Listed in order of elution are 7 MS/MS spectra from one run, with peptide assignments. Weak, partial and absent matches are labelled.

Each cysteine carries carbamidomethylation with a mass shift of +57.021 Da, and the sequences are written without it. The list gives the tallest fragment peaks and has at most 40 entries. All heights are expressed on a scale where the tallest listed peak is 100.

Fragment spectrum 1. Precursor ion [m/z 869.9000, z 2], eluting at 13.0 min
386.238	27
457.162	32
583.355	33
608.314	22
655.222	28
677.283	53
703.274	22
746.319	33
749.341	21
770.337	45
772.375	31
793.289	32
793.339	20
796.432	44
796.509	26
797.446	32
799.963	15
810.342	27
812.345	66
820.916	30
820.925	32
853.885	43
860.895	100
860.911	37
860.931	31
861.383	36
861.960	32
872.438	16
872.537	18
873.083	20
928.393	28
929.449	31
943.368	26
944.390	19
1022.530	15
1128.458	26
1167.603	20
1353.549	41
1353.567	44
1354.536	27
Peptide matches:
  LSGKPQNAPEGY[Phospho]QNR | 0.90
Elemental formula: C70H112N23O27P; Monoisotopic mass: 1737.7836 Da; Intensity explained: 31%; Organism: Homo sapiens
Fragment ions: [(386.238, "b4"), (677.283, "y11^2"), (796.432, "b8"), (820.916, "precursor-H3PO4^2"), (860.895, "precursor-H2O^2"), (861.383, "precursor-NH3^2"), (943.368, "y7"), (1022.530, "b10"), (1128.458, "y9"), (1353.567, "y11")]

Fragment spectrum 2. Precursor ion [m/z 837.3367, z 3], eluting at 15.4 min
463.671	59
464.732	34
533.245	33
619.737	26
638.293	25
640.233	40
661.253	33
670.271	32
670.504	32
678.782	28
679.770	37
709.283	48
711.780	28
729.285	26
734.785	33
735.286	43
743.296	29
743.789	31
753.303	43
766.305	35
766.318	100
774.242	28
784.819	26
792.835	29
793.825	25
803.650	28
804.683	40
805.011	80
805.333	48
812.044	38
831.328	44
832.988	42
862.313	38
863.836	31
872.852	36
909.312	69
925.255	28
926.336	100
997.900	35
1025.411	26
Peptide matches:
  HTPNTSDNEGSDTEVCGPNS[Phospho]PSK | 0.75
  HTPNTSDNEGSDTEVCGPNSPS[Phospho]K | 0.15
Same sequence; the site is what is uncertain.
Organism: Homo sapiens
Fragment ions under the best match: [(463.671, "y8^2"), (533.245, "b5-H2O"), (619.737, "b12-NH3^2"), (638.293, "b6"), (678.782, "b13^2"), (709.283, "y6"), (729.285, "y13^2"), (734.785, "b14-NH3^2"), (735.286, "b14-NH3^2 isotope"), (743.296, "b14^2"), (753.303, "b7"), (766.318, "y7"), (792.835, "b15^2"), (804.683, "precursor-H3PO4^3"), (805.011, "precursor-H3PO4^3 isotope"), (831.328, "precursor-H2O^3"), (863.836, "b16-H2O^2"), (872.852, "b16^2"), (909.312, "y8-NH3"), (926.336, "y8"), (997.900, "b19-H2O^2"), (1025.411, "y9")]

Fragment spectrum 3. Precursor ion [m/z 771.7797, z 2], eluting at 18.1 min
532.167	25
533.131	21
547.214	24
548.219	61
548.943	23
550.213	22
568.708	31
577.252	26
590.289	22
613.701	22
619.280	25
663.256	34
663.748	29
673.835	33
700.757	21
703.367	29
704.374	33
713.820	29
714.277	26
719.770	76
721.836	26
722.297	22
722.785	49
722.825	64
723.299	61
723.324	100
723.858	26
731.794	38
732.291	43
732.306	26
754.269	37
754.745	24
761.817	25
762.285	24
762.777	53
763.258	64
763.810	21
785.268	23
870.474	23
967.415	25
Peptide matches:
  FYGRDY[Phospho]EY[Phospho]NR | 0.45
  FY[Phospho]GRDY[Phospho]EYNR | 0.15
Same sequence; the site is what is uncertain.
Fragment ions under the best match: [(722.785, "precursor-H3PO4^2"), (762.777, "precursor-H2O^2"), (763.258, "precursor-NH3^2")]

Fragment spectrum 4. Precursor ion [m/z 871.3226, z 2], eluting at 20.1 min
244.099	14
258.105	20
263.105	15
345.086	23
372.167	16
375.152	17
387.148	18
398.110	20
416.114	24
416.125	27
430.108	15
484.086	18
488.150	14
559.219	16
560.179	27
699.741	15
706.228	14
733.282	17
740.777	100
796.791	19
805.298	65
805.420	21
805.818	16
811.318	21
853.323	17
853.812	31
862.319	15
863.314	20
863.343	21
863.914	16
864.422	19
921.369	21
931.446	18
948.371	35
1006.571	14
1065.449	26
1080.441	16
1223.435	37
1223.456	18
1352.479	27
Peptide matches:
  TY[Phospho]ASGYAHYEEQEN | 0.99
Elemental formula: C72H97N18O31P; Monoisotopic mass: 1740.6305 Da; Intensity explained: 49%; Organism: Homo sapiens
Fragment ions: [(345.086, "b2"), (372.167, "YAH internal"), (398.110, "b3-H2O"), (416.125, "b3"), (559.219, "HYEE internal"), (560.179, "b5"), (740.777, "b12^2"), (796.791, "b13-NH3^2"), (805.298, "b13^2"), (811.318, "y6"), (862.319, "precursor-H2O^2"), (948.371, "y7"), (1223.435, "b10"), (1352.479, "b11")]

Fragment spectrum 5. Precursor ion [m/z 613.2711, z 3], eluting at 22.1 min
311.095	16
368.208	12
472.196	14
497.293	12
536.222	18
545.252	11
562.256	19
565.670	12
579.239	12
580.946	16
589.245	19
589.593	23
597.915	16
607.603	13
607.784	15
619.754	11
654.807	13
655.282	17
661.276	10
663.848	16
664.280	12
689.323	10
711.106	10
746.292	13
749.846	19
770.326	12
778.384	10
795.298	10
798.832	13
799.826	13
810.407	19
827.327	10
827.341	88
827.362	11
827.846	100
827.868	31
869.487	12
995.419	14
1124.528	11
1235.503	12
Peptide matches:
  ALGGDVSDQSLESHS[Phospho]QK | 0.70
  ALGGDVSDQSLES[Phospho]HSQK | 0.30
Same sequence; the site is what is uncertain.
Organism: Homo sapiens
Fragment ions under the best match: [(579.239, "y4"), (589.593, "y16^3"), (607.603, "precursor-NH3^3"), (619.754, "y10^2"), (749.846, "y14-H3PO4^2"), (770.326, "y13^2"), (795.298, "y6"), (798.832, "y14^2"), (810.407, "y7-H3PO4"), (827.341, "y15^2"), (827.846, "y15^2 isotope"), (995.419, "y8")]

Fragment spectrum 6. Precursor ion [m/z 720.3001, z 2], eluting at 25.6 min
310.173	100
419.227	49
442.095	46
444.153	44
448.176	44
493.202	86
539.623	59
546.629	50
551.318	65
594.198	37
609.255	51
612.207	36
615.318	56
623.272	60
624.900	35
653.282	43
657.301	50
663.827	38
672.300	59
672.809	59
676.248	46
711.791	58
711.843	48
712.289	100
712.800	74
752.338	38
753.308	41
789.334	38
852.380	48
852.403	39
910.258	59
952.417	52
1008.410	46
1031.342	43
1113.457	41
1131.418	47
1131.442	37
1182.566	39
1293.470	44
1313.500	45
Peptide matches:
  KESY[Phospho]SIY[Phospho]VYK | 0.45
  KES[Phospho]YSIY[Phospho]VYK | 0.25
  KES[Phospho]Y[Phospho]SIYVYK | 0.10
Same sequence; the site is what is uncertain.
Fragment ions under the best match: [(310.173, "y2"), (711.791, "precursor-NH3^2"), (852.380, "y6"), (1031.342, "b7"), (1293.470, "b9")]

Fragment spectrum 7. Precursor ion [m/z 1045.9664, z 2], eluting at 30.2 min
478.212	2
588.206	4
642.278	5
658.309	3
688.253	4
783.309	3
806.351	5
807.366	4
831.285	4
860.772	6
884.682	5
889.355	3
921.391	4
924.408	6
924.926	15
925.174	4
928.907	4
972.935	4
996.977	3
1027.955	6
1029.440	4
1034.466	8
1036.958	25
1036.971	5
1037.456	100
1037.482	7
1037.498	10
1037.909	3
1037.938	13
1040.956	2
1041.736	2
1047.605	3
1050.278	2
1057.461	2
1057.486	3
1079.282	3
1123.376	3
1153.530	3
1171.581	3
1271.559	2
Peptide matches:
  QDTKY[Phospho]DLILDEQAEDSK | 0.85
Elemental formula: C85H136N21O38P; Monoisotopic mass: 2089.9093 Da; Intensity explained: 59%; Organism: Homo sapiens
Fragment ions: [(478.212, "y4"), (588.206, "DTKY[Phospho] internal"), (806.351, "y7"), (807.366, "b13^2"), (831.285, "b6"), (921.391, "y8"), (924.408, "y15^2"), (972.935, "y16-H2O^2"), (996.977, "precursor-H3PO4^2"), (1034.466, "y9"), (1036.958, "precursor-H2O^2"), (1037.456, "precursor-NH3^2"), (1057.461, "b8"), (1153.530, "b9-NH3")]

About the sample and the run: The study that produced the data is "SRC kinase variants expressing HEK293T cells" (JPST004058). The sample is from Homo sapiens. Peptides were generated by digestion with trypsin.